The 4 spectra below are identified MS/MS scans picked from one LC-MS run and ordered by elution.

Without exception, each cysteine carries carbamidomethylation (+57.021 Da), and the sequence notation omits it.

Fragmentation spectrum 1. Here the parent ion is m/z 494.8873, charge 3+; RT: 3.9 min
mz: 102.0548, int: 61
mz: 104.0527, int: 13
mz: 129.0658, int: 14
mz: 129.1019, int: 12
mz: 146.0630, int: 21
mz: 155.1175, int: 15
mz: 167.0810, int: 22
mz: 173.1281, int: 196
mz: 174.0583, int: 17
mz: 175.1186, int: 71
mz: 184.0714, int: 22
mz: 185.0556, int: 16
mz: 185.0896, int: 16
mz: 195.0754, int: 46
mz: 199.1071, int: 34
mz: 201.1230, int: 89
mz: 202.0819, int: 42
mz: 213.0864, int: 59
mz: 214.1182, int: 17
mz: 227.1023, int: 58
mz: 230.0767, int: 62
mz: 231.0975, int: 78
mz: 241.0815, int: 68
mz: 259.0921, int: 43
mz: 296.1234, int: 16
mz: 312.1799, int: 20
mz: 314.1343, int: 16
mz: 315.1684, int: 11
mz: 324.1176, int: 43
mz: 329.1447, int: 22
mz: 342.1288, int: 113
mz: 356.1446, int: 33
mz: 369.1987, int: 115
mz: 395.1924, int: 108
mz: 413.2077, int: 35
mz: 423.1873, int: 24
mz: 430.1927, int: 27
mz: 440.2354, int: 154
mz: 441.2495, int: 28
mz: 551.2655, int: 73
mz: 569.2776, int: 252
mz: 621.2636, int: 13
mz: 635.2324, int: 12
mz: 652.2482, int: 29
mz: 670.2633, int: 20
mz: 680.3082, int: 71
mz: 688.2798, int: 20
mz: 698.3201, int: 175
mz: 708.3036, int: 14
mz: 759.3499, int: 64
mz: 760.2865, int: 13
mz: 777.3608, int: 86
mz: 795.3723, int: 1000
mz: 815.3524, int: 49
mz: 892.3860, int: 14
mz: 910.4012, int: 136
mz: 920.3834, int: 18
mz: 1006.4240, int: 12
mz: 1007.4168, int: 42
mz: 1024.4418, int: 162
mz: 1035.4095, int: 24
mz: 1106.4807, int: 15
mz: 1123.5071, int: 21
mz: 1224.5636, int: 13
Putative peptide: EETVNDPEEAGHR (confidence 0.99)
Elemental formula: C59H91N19O26
Error: +1.2 ppm
Ion assignments: {"y1": 175.1186, "y2": 312.1799, "y3": 369.1987, "y4": 440.2354, "y5": 569.2776, "y6": 698.3201, "y7": 795.3723, "y8": 910.4012, "y9": 1024.4418, "y10": 1123.5071, "y11": 1224.5636, "b2": 259.0921, "b6": 688.2798, "y5-H2O": 551.2655, "y6-H2O": 680.3082, "y7-H2O": 777.3608, "y8-H2O": 892.3860, "y9-H2O": 1006.4240, "y9-NH3": 1007.4168, "y10-NH3": 1106.4807, "b2-H2O": 241.0815, "b3-H2O": 342.1288, "b6-H2O": 670.2633, "a1": 102.0548, "a2": 231.0975, "internal AG": 129.0658, "internal TV-CO": 173.1281, "internal DP-CO": 185.0896, "internal PE-CO": 199.1071, "internal TV": 201.1230, "internal ND-CO": 202.0819, "internal DP": 213.0864, "internal VN": 214.1182, "internal PE": 227.1023, "internal ND": 230.0767, "internal TVN": 315.1684, "internal VND": 329.1447, "internal PEE": 356.1446, "internal TVND": 430.1927, "internal PEEAGH": 621.2636}

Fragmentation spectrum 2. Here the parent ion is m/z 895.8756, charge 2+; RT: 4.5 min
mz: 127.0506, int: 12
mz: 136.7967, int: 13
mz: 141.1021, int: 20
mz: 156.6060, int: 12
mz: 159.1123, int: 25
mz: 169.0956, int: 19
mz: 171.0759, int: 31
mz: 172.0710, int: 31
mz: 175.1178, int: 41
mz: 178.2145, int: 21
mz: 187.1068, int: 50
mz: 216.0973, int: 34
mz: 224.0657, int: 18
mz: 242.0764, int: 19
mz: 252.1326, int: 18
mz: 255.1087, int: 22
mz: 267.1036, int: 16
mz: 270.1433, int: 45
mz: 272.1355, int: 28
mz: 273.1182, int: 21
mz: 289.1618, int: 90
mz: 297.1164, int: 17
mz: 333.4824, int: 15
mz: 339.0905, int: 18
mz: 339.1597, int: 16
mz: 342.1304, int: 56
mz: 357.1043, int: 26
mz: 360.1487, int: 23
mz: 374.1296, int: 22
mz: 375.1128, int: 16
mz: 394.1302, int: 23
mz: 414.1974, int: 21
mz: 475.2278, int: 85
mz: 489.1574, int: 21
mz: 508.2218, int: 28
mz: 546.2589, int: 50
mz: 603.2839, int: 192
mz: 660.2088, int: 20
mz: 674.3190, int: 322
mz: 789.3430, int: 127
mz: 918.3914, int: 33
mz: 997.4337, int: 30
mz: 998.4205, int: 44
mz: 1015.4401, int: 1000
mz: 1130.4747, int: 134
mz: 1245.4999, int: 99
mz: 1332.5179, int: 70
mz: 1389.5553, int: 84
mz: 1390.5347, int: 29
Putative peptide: VSTNGSDDPEDAGAGENR (confidence 0.99)
Elemental formula: C68H107N23O34
Error: +0.9 ppm
Ion assignments: {"y1": 175.1178, "y2": 289.1618, "y4": 475.2278, "y6": 603.2839, "y7": 674.3190, "y8": 789.3430, "y9": 918.3914, "y10": 1015.4401, "y10++": 508.2218, "y11": 1130.4747, "y13": 1332.5179, "y14": 1389.5553, "b2": 187.1068, "b6": 546.2589, "b13": 1245.4999, "y2-NH3": 272.1355, "y10-H2O": 997.4337, "y10-NH3": 998.4205, "b2-H2O": 169.0956, "b3-H2O": 270.1433, "a2": 159.1123, "internal NG": 172.0710, "internal TN": 216.0973, "internal TNG-H2O": 255.1087, "internal TNG": 273.1182, "internal DPE": 342.1304, "internal STNG": 360.1487, "internal NGSD": 374.1296, "internal GSDD": 375.1128}

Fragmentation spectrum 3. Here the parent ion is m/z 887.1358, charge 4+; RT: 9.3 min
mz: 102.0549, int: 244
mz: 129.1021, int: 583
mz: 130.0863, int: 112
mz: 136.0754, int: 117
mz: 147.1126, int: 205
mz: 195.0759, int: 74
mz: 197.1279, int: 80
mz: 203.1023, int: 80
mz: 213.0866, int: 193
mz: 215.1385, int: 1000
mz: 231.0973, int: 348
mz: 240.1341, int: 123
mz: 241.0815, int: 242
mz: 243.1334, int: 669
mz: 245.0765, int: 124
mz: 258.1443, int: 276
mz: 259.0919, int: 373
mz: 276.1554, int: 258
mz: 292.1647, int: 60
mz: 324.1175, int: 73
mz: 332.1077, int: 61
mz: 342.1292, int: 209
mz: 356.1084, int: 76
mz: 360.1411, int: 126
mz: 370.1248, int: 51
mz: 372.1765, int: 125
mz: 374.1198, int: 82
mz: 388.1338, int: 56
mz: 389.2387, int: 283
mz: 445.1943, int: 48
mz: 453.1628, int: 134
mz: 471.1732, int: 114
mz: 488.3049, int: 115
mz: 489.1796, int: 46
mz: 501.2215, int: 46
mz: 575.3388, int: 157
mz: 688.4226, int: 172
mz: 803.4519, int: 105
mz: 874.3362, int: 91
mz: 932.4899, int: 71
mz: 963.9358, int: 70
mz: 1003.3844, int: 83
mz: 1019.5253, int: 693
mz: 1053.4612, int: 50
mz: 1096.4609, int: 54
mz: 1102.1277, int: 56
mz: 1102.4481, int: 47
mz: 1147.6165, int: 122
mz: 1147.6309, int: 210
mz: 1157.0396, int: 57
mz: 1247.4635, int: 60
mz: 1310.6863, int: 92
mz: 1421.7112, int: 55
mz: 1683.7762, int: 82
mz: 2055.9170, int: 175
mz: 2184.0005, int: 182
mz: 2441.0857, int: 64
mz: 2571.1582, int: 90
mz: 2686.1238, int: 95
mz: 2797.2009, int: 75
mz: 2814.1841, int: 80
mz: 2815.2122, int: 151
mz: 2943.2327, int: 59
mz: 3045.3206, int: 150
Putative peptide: LEEETEEDEEEKEQDEDEYKSEDLSVLEK (confidence 0.99)
Elemental formula: C146H225N33O69
Error: +0.8 ppm
Ion assignments: {"y1": 147.1126, "y2": 276.1554, "y3": 389.2387, "y4": 488.3049, "y5": 575.3388, "y6": 688.4226, "y7": 803.4519, "y8": 932.4899, "y9": 1019.5253, "y10": 1147.6165, "y11": 1310.6863, "y14": 1683.7762, "y16++": 963.9358, "y17": 2055.9170, "y18": 2184.0005, "y19++": 1157.0396, "y21": 2571.1582, "y23": 2815.2122, "y25": 3045.3206, "b2": 243.1334, "b3": 372.1765, "b4": 501.2215, "y1-H2O": 129.1021, "y1-NH3": 130.0863, "y2-H2O": 258.1443, "y12-H2O": 1421.7112, "y23-H2O": 2797.2009, "a2": 215.1385, "internal ET-CO": 203.1023, "internal ET-H2O": 213.0866, "internal ET": 231.0973, "internal EE-H2O": 241.0815, "internal ED": 245.0765, "internal EE": 259.0919, "internal YK": 292.1647, "internal SED": 332.1077, "internal EET-H2O": 342.1292, "internal EED-H2O": 356.1084, "internal EET": 360.1411, "internal EEE-H2O": 370.1248, "internal EED": 374.1198, "internal EEE": 388.1338, "internal SEDL": 445.1943, "internal EEET": 489.1796, "imm E": 102.0549, "imm Y": 136.0754}

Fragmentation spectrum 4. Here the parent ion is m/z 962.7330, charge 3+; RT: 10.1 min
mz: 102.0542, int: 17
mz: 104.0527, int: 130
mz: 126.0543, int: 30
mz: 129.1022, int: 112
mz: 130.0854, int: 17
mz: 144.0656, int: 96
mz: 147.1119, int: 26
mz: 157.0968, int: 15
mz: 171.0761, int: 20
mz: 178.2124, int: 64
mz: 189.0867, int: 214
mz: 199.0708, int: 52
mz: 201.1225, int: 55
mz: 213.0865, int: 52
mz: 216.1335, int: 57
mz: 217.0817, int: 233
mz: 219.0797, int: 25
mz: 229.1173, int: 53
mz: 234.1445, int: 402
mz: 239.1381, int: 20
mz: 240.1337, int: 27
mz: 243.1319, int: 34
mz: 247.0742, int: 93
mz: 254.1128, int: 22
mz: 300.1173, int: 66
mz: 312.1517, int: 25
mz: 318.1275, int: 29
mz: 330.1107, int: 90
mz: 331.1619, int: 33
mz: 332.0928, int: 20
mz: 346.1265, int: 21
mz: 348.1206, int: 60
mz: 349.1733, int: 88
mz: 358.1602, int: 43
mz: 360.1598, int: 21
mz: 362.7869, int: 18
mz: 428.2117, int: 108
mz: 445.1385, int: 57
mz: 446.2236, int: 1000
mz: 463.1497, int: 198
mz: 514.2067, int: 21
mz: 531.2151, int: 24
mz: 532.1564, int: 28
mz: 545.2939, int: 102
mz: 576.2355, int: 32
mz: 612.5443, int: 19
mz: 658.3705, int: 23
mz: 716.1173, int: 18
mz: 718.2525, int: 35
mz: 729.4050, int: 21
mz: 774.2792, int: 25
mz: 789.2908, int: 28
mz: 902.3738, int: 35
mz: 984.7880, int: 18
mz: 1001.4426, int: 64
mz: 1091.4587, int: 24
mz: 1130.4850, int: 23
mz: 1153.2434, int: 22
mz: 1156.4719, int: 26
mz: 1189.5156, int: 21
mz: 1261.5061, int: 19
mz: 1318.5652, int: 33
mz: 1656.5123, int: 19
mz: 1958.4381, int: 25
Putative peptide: DTMDLESSSSEEEKEDDDDALVPDSK (confidence 0.99)
Elemental formula: C114H180N28O57S
Error: +0.1 ppm
Ion assignments: {"y1": 147.1119, "y2": 234.1445, "y3": 349.1733, "y4": 446.2236, "y5": 545.2939, "y6": 658.3705, "y7": 729.4050, "y11": 1189.5156, "y12": 1318.5652, "y20++": 1091.4587, "b2": 217.0817, "b3": 348.1206, "b4": 463.1497, "b5": 576.2355, "y1-H2O": 129.1022, "y1-NH3": 130.0854, "y2-H2O": 216.1335, "y3-H2O": 331.1619, "y4-H2O": 428.2117, "y23-NH3++": 1261.5061, "b2-H2O": 199.0708, "b3-H2O": 330.1107, "b4-H2O": 445.1385, "a2": 189.0867, "internal DL-CO": 201.1225, "internal PD": 213.0865, "internal MD-CO": 219.0797, "internal DL": 229.1173, "internal LE": 243.1319, "internal MD": 247.0742, "internal PDS": 300.1173, "internal SEE": 346.1265, "internal DLE": 358.1602, "internal MDL": 360.1598, "imm E": 102.0542, "imm M": 104.0527}

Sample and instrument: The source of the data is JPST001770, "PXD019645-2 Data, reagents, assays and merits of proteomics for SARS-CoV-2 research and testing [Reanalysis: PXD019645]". The peptides result from digestion with trypsin. The peptides were measured on Orbitrap Fusion Lumos.